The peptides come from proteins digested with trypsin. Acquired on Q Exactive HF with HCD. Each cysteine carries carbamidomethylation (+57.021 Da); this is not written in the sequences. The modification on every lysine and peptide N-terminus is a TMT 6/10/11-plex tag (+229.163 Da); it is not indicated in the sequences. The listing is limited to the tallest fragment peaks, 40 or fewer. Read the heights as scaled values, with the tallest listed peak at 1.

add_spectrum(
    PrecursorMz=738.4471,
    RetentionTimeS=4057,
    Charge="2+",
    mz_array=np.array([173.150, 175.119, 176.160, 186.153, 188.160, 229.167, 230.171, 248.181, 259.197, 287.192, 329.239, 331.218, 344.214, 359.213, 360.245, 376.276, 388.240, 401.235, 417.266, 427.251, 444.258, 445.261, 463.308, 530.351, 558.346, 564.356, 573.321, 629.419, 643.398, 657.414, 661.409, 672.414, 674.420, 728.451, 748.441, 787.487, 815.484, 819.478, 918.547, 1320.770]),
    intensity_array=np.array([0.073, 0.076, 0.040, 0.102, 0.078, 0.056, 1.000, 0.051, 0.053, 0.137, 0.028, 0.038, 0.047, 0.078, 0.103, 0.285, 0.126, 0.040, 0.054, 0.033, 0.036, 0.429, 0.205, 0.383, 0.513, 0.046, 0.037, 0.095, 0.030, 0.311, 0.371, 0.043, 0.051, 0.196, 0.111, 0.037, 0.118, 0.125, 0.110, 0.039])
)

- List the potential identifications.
  GTGIVASPTSK
Probability: 0.99

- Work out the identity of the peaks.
  230.17 whole tag, 259.20 a1, 287.19 b1, 360.25 a2, 376.28 y1, 388.24 b2, 401.24 y6-18^2, 417.27 a3, 427.25 b3-18, 445.26 b3, 463.31 y2, 530.35 a4, 558.35 b4, 564.36 y3, 629.42 a5, 643.40 y4-18, 657.41 b5, 661.41 y4, 728.45 b6, 748.44 y5, 787.49 a7, 815.48 b7, 819.48 y6, 918.55 y7

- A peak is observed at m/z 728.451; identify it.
  That peak, m/z 728.451, is b6: the first 6 residues (GTGIVA), charge 1+.

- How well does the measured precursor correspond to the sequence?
  With a calculated m/z of 738.4453, the error comes to +2.4 ppm.